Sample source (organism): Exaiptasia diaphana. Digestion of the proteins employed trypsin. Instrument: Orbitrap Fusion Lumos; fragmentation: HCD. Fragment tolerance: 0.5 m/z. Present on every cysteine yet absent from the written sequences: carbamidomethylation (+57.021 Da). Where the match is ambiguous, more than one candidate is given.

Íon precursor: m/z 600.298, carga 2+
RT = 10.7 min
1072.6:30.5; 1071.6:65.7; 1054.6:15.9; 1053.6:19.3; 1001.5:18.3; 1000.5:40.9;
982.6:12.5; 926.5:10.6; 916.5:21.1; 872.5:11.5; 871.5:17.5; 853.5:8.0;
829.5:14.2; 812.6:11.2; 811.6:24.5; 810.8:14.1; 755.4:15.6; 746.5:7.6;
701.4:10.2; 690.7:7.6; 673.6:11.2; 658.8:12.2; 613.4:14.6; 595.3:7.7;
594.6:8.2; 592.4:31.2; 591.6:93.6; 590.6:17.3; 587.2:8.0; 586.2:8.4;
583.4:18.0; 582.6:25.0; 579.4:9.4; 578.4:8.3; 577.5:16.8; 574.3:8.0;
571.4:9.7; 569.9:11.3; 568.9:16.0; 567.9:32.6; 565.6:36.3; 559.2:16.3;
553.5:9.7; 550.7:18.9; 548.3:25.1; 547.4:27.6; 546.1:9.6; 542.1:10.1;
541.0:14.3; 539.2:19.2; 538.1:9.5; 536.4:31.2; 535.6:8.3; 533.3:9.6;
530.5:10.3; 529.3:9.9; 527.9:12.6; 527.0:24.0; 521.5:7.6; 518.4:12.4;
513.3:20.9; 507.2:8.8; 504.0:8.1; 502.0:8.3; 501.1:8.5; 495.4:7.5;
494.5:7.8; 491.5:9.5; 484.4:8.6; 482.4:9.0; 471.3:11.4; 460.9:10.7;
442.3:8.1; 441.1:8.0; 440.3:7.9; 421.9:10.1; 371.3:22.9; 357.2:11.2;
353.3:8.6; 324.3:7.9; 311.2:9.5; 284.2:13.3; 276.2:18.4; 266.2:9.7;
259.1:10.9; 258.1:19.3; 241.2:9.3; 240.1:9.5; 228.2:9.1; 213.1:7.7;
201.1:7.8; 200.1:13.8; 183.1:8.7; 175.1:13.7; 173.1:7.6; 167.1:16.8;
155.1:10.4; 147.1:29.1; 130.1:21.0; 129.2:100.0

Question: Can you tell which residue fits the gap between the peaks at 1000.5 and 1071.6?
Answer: The distance between the peaks is 71.1, which fits the residue mass of alanine (A), 71.0.

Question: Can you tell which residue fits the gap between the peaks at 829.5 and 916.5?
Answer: Spacing 87.0 -> serine (S), residue mass 87.0.

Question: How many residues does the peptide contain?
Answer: Length: 10 residues.

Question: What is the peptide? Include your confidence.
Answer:
* KAEEELESHK - almost certain, 99%

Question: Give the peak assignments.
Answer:
129.2: y1-H2O
147.1: y1
183.1: b2-NH3
200.1: b2
266.2: y2-H2O
284.2: y2
311.2: b3-H2O
353.3: y3-H2O
371.3: y3
440.3: b4-H2O
536.4: y9(2+)
591.6: parent-H2O(2+)
595.3: y5-H2O
613.4: y5
829.5: b7
853.5: y7-H2O
871.5: y7
872.5: y7 13C
916.5: b8
1000.5: y8
1001.5: y8 13C
1053.6: b9
1071.6: y9
1072.6: y9 13C

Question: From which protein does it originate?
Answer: Tropomyosin (A0A913XTS2), residues 38 to 47.

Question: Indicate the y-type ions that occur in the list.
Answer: y1, y2, y3, y5, y7, y8 and y9.

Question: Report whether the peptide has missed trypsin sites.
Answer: 1 left uncut: after K1.

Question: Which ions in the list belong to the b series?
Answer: b2, b7, b8 and b9.